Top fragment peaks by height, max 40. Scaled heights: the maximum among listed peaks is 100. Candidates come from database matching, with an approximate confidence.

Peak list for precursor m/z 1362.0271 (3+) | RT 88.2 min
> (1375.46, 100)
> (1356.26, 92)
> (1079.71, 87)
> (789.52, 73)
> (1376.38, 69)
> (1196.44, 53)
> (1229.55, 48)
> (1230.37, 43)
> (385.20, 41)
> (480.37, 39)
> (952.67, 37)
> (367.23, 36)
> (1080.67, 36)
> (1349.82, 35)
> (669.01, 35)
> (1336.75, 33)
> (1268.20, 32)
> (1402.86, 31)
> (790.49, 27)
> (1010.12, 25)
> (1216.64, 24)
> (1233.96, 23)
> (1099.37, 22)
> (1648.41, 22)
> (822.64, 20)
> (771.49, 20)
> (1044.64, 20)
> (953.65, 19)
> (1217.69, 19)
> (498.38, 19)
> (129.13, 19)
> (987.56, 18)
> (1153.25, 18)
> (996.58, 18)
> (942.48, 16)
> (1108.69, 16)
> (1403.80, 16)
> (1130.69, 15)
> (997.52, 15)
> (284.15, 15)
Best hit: GILTLKYPIEHGIITNWDDMEKIWHHTFYNELR with an M+1 precursor
Estimated confidence: 90%
Other candidates: none close
Molecular formula: C190H280N48O51S
Calculated mass: 4082.0513 Da
Measured neutral mass: 4083.059 Da (M+1 peak)
Order not fixed by the main ion series: G1-L3, P8-I14, T15-D18, M20-E21, K22-I23, T27-F28, Y29-R33
Labelled peaks: y8 1079.71 | b7 789.52 | b4 385.20 | b5-H2O 480.37 | y14²⁺ 952.67 | b4-H2O 367.23 | y8 iso1 1080.67 | y19²⁺ 1268.20 | y10 1402.86 | b7 iso1 790.49 | y15²⁺ 1010.12 | y9 1216.64 | y29³⁺ 1233.96 | y12²⁺ 822.64 | b7-H2O or b20³⁺ 771.49 | b5 498.38 | y27³⁺ 1153.25 | b25-H2O³⁺ or b25-NH3³⁺ 996.58 | y7 942.48 | y10 iso1 1403.80 | b28³⁺ 1130.69 | b3 284.15

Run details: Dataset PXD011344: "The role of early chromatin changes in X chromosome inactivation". The sample derives from Mus musculus. Sample details: strain: TX1072 female embryonic stem cell line or derived clone; material: embryonic stem cell nuclear extract; extract: anti-FLAG immunoprecipitation, on-bead digest. The sample was digested using trypsin. Fragmentation: HCD; instrument: Orbitrap Fusion. Fragment masses are of low resolution, good to about 0.5 m/z.